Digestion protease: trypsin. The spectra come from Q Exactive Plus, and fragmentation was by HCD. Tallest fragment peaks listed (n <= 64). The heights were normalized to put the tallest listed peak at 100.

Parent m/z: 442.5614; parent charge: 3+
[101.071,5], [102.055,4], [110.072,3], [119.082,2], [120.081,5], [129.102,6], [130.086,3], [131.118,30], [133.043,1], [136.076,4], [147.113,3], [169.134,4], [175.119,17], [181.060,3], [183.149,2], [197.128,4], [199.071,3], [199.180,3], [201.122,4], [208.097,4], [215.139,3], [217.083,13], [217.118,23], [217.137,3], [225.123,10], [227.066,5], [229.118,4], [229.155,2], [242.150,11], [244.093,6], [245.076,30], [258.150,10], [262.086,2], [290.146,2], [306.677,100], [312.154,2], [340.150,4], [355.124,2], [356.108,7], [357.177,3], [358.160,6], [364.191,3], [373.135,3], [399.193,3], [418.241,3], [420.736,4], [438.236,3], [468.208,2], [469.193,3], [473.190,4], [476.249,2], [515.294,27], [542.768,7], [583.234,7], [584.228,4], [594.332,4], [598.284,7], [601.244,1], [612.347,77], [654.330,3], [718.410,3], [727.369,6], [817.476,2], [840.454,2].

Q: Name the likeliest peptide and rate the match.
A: {"LQDELDPPKDR": "99%"}

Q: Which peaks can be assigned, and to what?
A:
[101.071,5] [immonium Q], [102.055,4] [immonium E], [110.072,3] [n/a], [119.082,2] [n/a], [120.081,5] [n/a], [129.102,6] [n/a], [130.086,3] [n/a], [131.118,30] [n/a], [133.043,1] [n/a], [136.076,4] [n/a], [147.113,3] [n/a], [169.134,4] [n/a], [175.119,17] [y1], [181.060,3] [n/a], [183.149,2] [n/a], [197.128,4] [n/a], [199.071,3] [n/a], [199.180,3] [n/a], [201.122,4] [internal LD-CO], [208.097,4] [n/a], [215.139,3] [n/a], [217.083,13] [internal DE-CO], [217.118,23] [n/a], [217.137,3] [n/a], [225.123,10] [b2-NH3], [227.066,5] [internal DE-H2O], [229.118,4] [internal LD], [229.155,2] [n/a], [242.150,11] [b2], [244.093,6] [internal QD], [245.076,30] [internal DE], [258.150,10] [y4 2+], [262.086,2] [n/a], [290.146,2] [y2], [306.677,100] [y5 2+], [312.154,2] [n/a], [340.150,4] [b3-NH3], [355.124,2] [internal QDE-H2O], [356.108,7] [n/a], [357.177,3] [b3], [358.160,6] [internal DEL], [364.191,3] [y6 2+], [373.135,3] [internal QDE], [399.193,3] [n/a], [418.241,3] [y3], [420.736,4] [y7 2+], [438.236,3] [internal DPPK], [468.208,2] [b4-H2O], [469.193,3] [b4-NH3], [473.190,4] [internal DELD], [476.249,2] [y8-H2O 2+], [515.294,27] [y4], [542.768,7] [y9 2+], [583.234,7] [n/a], [584.228,4] [n/a], [594.332,4] [y5-H2O], [598.284,7] [y10-NH3 2+], [601.244,1] [n/a], [612.347,77] [y5], [654.330,3] [n/a], [718.410,3] [n/a], [727.369,6] [y6], [817.476,2] [n/a], [840.454,2] [y7].

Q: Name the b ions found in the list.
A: b2 and b3.

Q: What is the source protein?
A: Kinase, NEK (GL50803_0016824, A8BFX3, Giardia intestinalis), residues 339 to 349.

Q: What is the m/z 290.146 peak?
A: m/z 290.146 is assigned as y2, that is, the last 2 residues (DR), charge 1+.

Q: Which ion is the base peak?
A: That peak, m/z 306.677, is y5 2+: the last 5 residues (PPKDR), charge 2+.